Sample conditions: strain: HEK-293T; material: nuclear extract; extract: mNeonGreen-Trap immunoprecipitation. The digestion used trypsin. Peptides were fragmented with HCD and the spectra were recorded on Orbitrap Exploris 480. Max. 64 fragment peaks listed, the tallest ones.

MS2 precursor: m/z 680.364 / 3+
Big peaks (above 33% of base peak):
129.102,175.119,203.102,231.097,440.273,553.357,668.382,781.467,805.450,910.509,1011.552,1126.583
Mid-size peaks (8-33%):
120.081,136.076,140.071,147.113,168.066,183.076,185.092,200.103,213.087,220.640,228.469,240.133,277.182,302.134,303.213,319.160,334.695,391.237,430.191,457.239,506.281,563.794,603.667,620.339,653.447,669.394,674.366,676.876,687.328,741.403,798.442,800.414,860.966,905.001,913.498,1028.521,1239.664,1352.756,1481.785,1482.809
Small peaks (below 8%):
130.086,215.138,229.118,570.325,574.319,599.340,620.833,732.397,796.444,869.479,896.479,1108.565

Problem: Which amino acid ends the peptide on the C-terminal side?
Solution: Arginine, i.e. R.

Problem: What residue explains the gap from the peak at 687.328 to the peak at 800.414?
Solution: Gap 113.086: leucine or isoleucine (L/I), residue mass 113.084.

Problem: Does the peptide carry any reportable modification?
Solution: No, none to report.

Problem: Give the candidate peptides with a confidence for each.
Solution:
#1 TEAQKELLDTELDLHKR: very strong, 99%

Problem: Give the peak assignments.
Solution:
175.119,y1
200.103,int. AQ
203.102,a2
213.087,b2-18
220.640,y3^2
229.118,int. LD
231.097,b2
277.182,y4^2
302.134,b3
303.213,y2
334.695,y5^2
391.237,y6^2
430.191,b4
440.273,y3
457.239,int. EAQK
506.281,y8^2
553.357,y4
563.794,y9^2
603.667,y15^3
620.339,y10^2
668.382,y5
674.366,p-18^3
676.876,y11^2
687.328,b6
732.397,y12-18^2
741.403,y12^2
781.467,y6
796.444,y13-18^2
800.414,b7
805.450,y13^2
860.966,y14-17^2
869.479,y14^2
896.479,b8-17
905.001,y15^2
910.509,y7
913.498,b8
1011.552,y8
1028.521,b9
1108.565,y9-18
1126.583,y9
1239.664,y10
1352.756,y11
1481.785,y12